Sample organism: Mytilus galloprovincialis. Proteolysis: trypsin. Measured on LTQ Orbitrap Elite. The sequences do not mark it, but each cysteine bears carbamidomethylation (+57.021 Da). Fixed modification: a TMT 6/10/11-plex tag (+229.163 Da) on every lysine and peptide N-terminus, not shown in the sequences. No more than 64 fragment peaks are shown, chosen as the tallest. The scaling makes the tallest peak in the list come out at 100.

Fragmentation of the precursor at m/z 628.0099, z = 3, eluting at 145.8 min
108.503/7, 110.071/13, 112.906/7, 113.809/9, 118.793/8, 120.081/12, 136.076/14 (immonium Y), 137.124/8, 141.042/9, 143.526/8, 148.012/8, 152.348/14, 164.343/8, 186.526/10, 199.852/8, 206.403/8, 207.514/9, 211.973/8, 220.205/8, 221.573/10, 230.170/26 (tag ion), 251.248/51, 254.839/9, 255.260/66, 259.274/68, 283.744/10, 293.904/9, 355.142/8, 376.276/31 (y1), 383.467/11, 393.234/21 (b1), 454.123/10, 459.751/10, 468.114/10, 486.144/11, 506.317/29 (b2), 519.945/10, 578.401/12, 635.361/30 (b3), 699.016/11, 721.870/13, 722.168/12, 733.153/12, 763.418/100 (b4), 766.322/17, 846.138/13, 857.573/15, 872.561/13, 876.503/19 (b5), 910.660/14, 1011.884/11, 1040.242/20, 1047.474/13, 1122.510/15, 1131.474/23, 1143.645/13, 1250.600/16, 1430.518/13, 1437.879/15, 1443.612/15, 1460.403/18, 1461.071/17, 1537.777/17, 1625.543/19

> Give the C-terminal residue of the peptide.
Lysine, written K.

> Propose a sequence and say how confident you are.
YLEQLMENQQK
Chance of being right: 98%

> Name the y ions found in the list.
y1.